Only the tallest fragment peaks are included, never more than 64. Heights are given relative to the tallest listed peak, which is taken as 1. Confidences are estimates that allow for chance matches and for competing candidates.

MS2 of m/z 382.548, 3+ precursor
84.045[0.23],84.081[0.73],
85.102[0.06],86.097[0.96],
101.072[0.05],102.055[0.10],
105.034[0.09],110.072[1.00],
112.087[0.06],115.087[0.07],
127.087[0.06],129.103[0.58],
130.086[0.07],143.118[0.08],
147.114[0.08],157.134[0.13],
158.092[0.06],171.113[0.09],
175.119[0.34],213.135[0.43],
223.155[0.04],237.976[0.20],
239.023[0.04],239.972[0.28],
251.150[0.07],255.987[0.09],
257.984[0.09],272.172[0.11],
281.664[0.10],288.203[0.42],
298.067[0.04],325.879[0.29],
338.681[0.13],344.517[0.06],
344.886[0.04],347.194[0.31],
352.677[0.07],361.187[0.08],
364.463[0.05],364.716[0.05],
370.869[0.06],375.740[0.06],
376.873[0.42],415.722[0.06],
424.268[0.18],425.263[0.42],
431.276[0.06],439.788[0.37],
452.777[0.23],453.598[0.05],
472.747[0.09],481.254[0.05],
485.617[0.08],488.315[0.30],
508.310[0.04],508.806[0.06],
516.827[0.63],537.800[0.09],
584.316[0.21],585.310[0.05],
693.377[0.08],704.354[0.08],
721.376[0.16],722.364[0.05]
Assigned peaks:
m/z 84.05: E-18 immonium
m/z 86.10: L/I immonium
m/z 102.06: E immonium
m/z 110.07: H immonium
m/z 112.09: R-17 immonium
m/z 157.13: a2
m/z 158.09: y1-17
m/z 175.12: y1
m/z 213.14: y3(2+)
m/z 223.16: int. HL-28
m/z 251.15: int. HL
m/z 281.66: y4(2+)
m/z 288.20: y2
m/z 352.68: b6-17(2+)
m/z 361.19: b6(2+)
m/z 376.87: precursor-17(3+)
m/z 425.26: y3
m/z 472.75: y7-17(2+)
m/z 481.25: y7(2+)
m/z 537.80: y8(2+)
m/z 584.32: b5
m/z 693.38: a6
m/z 704.35: b6-17
m/z 721.38: b6
Putative IDs:
* ALRENHHLR: 99%
Matched intensity: 49%

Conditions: The study covers Homo sapiens and Mus musculus. Digest: trypsin. The mass spectrometer was Q Exactive.